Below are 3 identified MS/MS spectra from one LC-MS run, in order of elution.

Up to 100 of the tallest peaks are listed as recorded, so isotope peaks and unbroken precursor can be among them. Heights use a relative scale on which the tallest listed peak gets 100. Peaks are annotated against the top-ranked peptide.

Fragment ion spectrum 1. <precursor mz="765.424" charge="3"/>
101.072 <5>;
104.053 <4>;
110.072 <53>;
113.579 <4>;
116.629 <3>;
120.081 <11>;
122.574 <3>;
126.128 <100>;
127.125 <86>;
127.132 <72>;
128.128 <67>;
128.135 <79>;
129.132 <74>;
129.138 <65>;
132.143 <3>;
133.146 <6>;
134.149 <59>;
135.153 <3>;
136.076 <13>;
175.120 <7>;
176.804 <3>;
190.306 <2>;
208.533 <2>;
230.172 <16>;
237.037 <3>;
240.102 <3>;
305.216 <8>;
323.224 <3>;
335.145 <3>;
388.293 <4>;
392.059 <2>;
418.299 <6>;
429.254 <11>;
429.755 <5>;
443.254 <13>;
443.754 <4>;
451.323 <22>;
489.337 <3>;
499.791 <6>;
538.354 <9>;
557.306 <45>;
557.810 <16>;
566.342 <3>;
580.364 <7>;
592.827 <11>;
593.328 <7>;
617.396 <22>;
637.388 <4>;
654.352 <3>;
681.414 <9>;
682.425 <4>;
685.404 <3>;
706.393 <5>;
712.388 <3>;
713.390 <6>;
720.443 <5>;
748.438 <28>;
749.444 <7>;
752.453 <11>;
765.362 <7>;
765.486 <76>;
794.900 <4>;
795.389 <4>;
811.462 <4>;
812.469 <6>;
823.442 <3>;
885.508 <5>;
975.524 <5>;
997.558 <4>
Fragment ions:
451.323 → y1
580.364 → y2
681.414 → y3
752.453 → y4
418.299 → b1
489.337 → b2
617.396 → b3
748.438 → b4
885.508 → b5
443.254 → b5^2
499.791 → b6^2
557.306 → b7^2
592.827 → b8^2
706.393 → b10^2
720.443 → a4
101.072 → imm(Q)
104.053 → imm(M)
110.072 → imm(H)
305.216 → tag ion
126.128 → tag reporter
127.125 → tag reporter
127.132 → tag reporter
128.128 → tag reporter
128.135 → tag reporter
129.132 → tag reporter
129.138 → tag reporter
132.143 → tag reporter
133.146 → tag reporter
134.149 → tag reporter
135.153 → tag reporter
443.754 → b5^2 M+1
557.810 → b7^2 M+1
593.328 → b8^2 M+1
749.444 → b4 M+1
Assignment: (+304.21)-LAQMHLDALNMATEK(+304.21) (confidence 99%)
PTMs: a TMTpro tag on the N-terminus and a TMTpro tag on K15
Share of listed intensity explained: 79%

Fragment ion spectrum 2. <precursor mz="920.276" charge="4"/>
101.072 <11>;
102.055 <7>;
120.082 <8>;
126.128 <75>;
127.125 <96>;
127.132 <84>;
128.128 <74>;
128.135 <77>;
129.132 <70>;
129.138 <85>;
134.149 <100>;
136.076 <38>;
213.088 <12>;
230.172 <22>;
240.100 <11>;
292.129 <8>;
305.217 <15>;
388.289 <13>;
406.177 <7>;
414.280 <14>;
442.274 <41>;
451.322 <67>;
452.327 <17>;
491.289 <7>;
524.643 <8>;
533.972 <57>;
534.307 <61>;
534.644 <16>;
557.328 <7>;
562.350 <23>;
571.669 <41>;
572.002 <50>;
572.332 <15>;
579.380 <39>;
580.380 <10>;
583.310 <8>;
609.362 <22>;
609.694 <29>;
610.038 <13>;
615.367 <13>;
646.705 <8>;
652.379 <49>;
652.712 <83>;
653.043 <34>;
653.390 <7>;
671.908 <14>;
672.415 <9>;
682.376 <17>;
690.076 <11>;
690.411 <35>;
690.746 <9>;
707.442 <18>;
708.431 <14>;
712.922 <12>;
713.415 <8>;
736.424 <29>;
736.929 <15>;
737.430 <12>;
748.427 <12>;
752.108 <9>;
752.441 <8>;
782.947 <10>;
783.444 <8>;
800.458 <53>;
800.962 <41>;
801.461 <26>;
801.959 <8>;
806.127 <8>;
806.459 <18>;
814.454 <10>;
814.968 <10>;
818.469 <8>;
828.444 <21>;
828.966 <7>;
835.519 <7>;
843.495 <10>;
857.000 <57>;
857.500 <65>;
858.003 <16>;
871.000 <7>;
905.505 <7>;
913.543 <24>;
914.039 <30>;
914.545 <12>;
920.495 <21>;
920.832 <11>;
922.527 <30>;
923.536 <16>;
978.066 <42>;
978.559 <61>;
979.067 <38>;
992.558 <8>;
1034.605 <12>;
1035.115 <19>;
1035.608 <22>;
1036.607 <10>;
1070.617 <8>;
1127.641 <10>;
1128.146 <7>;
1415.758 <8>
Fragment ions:
451.322 → y1
579.380 → y2
707.442 → y3
922.527 → y5
442.274 → b1
615.367 → b5^2
671.908 → b6^2
736.424 → b7^2
491.289 → b7^3
800.458 → b8^2
533.972 → b8^3
857.000 → b9^2
571.669 → b9^3
913.543 → b10^2
609.362 → b10^3
978.066 → b11^2
652.379 → b11^3
1034.605 → b12^2
690.076 → b12^3
806.127 → b15^3
562.350 → y2-NH3
690.411 → y3-NH3
818.469 → y4-NH3
905.505 → y5-NH3
414.280 → a1
292.129 → internal-YQ
406.177 → internal-NYQ
101.072 → imm(Q)
102.055 → imm(E)
136.076 → imm(Y)
305.217 → tag ion
126.128 → tag reporter
127.125 → tag reporter
127.132 → tag reporter
128.128 → tag reporter
128.135 → tag reporter
129.132 → tag reporter
129.138 → tag reporter
134.149 → tag reporter
452.327 → y1 M+1
534.307 → b8^3 M+1
534.644 → b8^3 M+2
572.002 → b9^3 M+1
572.332 → b9^3 M+2
580.380 → y2 M+1
609.694 → b10^3 M+1
652.712 → b11^3 M+1
653.043 → b11^3 M+2
672.415 → b6^2 M+1
736.929 → b7^2 M+1
737.430 → b7^2 M+2
800.962 → b8^2 M+1
801.461 → b8^2 M+2
801.959 → b8^2 M+3
806.459 → b15^3 M+1
857.500 → b9^2 M+1
858.003 → b9^2 M+2
914.039 → b10^2 M+1
914.545 → b10^2 M+2
923.536 → y5 M+1
978.559 → b11^2 M+1
979.067 → b11^2 M+2
1035.115 → b12^2 M+1
1035.608 → b12^2 M+2
Assignment: (+304.21)-HPEK(+304.21)EIEQLIELANYQVLSQQQK(+304.21) (confidence 99%)
PTMs: a TMTpro tag on the N-terminus, a TMTpro tag on K4 and a TMTpro tag on K23
Share of listed intensity explained: 85%

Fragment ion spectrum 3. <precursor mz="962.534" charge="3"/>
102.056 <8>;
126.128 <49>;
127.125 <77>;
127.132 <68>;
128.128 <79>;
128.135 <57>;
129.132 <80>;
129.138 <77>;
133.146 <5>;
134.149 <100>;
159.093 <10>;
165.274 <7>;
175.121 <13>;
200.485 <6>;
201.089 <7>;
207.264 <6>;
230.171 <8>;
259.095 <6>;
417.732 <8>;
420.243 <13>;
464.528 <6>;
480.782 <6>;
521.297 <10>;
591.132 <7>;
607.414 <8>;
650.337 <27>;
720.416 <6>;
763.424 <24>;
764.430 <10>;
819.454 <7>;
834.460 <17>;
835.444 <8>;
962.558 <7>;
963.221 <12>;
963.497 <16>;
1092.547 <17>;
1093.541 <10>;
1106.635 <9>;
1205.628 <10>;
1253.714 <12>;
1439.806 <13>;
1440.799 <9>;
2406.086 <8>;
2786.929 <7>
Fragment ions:
175.121 → y1
607.414 → y2
1253.714 → y7
1439.806 → y8
720.416 → y8^2
420.243 → b1
521.297 → b2
650.337 → b3
763.424 → b4
834.460 → b5
1092.547 → b7
1205.628 → b8
201.089 → internal-AE
259.095 → internal-EE
819.454 → internal-QEEK(+304.21)
102.056 → imm(E)
159.093 → imm(W)
126.128 → tag reporter
127.125 → tag reporter
127.132 → tag reporter
128.128 → tag reporter
128.135 → tag reporter
129.132 → tag reporter
129.138 → tag reporter
133.146 → tag reporter
134.149 → tag reporter
764.430 → b4 M+1
1093.541 → b7 M+1
1440.799 → y8 M+1
Assignment: (+304.21)-DTELAEELLQWFLQEEK(+304.21)R (confidence 90%)
PTMs: a TMTpro tag on the N-terminus and a TMTpro tag on K17
Share of listed intensity explained: 87%

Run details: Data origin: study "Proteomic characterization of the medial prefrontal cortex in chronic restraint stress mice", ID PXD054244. The biological material was derived from Mus musculus. Chronic restraint stress was used to model depression in mice, and proteins of the medial prefrontal cortex were compared between stressed and control mice by TMT-labelled quantitative proteomics. Differential proteins were analysed for functional enrichment, pointing to synaptic function, autophagy and Wnt2b/beta-catenin signalling. Recorded for this sample: material: medial prefrontal cortex. The proteins were cleaved with trypsin. Mass spectrometer: Orbitrap Fusion Lumos.